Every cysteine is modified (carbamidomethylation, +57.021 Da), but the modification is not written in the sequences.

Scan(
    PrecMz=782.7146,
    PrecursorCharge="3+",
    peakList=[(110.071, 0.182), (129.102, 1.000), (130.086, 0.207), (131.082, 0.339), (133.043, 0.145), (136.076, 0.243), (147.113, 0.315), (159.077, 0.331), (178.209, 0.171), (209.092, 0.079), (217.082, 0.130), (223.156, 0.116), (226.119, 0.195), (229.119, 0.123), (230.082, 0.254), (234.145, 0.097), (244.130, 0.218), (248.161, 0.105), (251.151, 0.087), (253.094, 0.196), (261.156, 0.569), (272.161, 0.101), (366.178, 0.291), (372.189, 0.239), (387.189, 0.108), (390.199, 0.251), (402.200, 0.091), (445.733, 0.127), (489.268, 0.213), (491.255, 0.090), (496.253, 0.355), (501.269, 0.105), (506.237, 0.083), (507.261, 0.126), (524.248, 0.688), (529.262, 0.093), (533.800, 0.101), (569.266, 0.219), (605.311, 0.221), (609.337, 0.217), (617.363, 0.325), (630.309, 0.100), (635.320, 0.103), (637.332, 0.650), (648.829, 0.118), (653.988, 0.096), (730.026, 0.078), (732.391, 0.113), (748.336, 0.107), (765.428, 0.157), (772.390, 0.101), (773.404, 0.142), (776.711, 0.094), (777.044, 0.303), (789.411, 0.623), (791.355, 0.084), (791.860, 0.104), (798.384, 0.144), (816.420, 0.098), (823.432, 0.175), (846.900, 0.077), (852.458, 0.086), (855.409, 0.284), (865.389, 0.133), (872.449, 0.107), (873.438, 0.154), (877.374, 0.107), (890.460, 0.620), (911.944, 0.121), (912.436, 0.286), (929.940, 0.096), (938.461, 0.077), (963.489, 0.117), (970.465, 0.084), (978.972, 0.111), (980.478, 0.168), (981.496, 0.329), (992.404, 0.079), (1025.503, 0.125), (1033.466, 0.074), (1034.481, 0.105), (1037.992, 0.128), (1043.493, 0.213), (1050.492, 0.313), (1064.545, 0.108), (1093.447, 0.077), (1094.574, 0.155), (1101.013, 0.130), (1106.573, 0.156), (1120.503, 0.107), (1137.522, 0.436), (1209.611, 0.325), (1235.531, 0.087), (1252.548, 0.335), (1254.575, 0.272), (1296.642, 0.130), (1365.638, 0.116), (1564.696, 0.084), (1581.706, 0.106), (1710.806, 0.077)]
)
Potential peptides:
#1 SALDHIKSELDSCTGDKVENK, 99%
Chemical formula: C96H160N28O38S
Precursor error: +2.2 ppm
Matched intensity: 78%
Cleavages seen: 19 of 20
Observed mass: 2345.122 Da
Order taken from the database: S1-A2
Fragment ions:
mz,ion
110.07,H immonium
129.10,y1-H2O
130.09,y1-NH3
131.08,y2²⁺
133.04,C(cam) immonium
147.11,y1
159.08,b2
217.08,internal SE
223.16,internal HI-CO
229.12,internal LD
244.13,y2-NH3
251.15,internal HI
253.09,internal DH
261.16,y2
272.16,b3
366.18,internal LDH
372.19,y3-H2O
387.19,b4
390.20,y3
402.20,internal TGDK
445.73,y8²⁺
489.27,y4
491.26,b9²⁺
496.25,a5
506.24,b5-H2O
524.25,b5
569.27,y10²⁺
605.31,b11²⁺
609.34,a6
617.36,y5
637.33,b6
648.83,b12²⁺
730.03,y19³⁺
732.39,y6
765.43,b7
772.39,y7-NH3
776.71,parent-H2O³⁺
777.04,parent-NH3³⁺
789.41,y7
791.36,y14²⁺
791.86,y14²⁺+i
846.90,y15-NH3²⁺
852.46,b8
855.41,y15²⁺
865.39,b16²⁺
872.45,y8-H2O
873.44,y8-NH3
890.46,y8
911.94,y16²⁺
963.49,b9-H2O
970.47,b18-NH3²⁺
978.97,b18²⁺
980.48,y17²⁺
981.50,b9
1033.47,y9-NH3
1034.48,b19-H2O²⁺
1037.99,y18²⁺
1043.49,b19²⁺
1050.49,y9
1120.50,y10-NH3
1137.52,y10
1209.61,b11
1235.53,y11-NH3
1252.55,y11
1296.64,b12
1365.64,y12
1564.70,y14-NH3
1581.71,y14

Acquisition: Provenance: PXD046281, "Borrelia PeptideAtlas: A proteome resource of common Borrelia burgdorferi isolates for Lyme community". Species: Borreliella burgdorferi. Recorded for this sample: run type: fraction series; strain: B31-5A4; extract: total proteome, high pH reversed-phase fractionation; fraction: fraction 13.